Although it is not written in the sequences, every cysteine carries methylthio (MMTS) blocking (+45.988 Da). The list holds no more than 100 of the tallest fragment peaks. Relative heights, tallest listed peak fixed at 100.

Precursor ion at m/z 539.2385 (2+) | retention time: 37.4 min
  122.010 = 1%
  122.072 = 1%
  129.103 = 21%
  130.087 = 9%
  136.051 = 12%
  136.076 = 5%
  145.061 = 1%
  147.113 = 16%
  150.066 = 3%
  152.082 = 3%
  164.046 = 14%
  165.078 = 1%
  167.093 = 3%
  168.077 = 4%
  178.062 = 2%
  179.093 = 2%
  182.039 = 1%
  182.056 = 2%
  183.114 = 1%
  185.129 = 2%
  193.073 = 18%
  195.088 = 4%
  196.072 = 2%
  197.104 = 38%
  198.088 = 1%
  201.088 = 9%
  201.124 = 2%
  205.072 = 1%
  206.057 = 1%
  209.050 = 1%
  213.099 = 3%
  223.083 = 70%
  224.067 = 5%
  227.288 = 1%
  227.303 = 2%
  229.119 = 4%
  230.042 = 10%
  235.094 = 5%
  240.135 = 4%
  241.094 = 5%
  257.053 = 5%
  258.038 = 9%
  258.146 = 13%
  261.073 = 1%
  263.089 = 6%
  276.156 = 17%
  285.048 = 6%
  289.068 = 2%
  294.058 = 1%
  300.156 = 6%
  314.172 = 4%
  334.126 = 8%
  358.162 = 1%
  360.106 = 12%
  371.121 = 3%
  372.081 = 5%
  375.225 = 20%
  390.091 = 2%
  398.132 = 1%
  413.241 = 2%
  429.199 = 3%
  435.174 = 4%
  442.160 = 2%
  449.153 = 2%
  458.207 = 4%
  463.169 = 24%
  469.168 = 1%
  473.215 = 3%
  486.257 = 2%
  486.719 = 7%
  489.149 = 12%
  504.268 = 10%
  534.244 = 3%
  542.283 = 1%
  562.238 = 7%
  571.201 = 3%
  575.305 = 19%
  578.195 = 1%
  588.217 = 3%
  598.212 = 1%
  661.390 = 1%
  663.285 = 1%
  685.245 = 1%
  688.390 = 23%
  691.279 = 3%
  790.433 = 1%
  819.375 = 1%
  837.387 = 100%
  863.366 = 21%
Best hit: SH(ox)CIAEVEK [75%]
Assigned peaks: 147.113 -> y(1), 276.156 -> y(2), 375.225 -> y(3), 504.268 -> y(4), 575.305 -> y(5), 688.390 -> y(6), 837.387 -> y(7), 241.094 -> b(2), 390.091 -> b(3), 129.103 -> y(1)-H2O, 130.087 -> y(1)-NH3, 258.146 -> y(2)-H2O, 486.257 -> y(4)-H2O, 819.375 -> y(7)-H2O, 486.719 -> y(8)-H2O^2, 223.083 -> b(2)-H2O, 372.081 -> b(3)-H2O, 685.245 -> b(6)-H2O, 213.099 -> a(2), 185.129 -> int. IA, 201.088 -> int. AE, 201.124 -> int. EV-CO, 229.119 -> int. EV, 235.094 -> int. CI-CO, 263.089 -> int. CI, 300.156 -> int. AEV, 314.172 -> int. IAE, 334.126 -> int. CIA, 358.162 -> int. EVE, 413.241 -> int. IAEV, 429.199 -> int. AEVE, 463.169 -> int. CIAE

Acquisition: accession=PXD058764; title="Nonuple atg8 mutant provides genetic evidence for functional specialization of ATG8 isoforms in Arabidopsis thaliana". Organism of origin: Arabidopsis thaliana. The sample: strain: Col-0; material: seedlings, 7-day-old; extract: streptavidin pull-down of biotinylated proteins, on-bead trypsin digest. Digestion of the proteins employed trypsin. Acquired on Orbitrap Exploris 480 with HCD.